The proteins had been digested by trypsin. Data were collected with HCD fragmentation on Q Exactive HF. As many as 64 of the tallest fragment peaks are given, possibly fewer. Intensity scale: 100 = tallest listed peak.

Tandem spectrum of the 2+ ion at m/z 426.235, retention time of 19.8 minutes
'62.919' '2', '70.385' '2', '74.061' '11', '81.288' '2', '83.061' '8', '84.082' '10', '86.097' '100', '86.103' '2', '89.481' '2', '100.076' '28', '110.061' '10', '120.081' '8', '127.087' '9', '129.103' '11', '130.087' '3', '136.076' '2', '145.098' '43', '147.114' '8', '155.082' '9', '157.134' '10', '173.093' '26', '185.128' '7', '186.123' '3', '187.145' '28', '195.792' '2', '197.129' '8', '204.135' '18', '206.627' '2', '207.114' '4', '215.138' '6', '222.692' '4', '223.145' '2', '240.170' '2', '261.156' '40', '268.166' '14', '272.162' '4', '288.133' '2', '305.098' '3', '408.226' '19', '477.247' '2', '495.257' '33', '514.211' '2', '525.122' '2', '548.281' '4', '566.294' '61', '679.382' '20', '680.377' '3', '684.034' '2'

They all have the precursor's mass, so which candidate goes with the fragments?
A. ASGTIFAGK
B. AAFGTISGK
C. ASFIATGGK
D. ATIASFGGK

D, i.e. ATIASFGGK. Count of matched b and y ions: 3 for A, 2 for B, 3 for C and 8 for D.

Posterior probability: 0.99
Peak annotations:
147.114: y1 +K
204.135: y2 +G
261.156: y3 +G
408.226: y4 +F
495.257: y5 +S
566.294: y6 +A
679.382: y7 +I
173.093: b2 +AT
129.103: y1-18
130.087: y1-17
186.123: y2-18
477.247: y5-18
548.281: y6-18
155.082: b2-18
268.166: b3-18
145.098: a2
157.134: internal IA-28
185.128: internal IA
187.145: internal TI-28
197.129: internal TI-18
215.138: internal TI
272.162: internal IAS
74.061: T immonium
84.082: K-17 immonium
86.097: L/I immonium
120.081: F immonium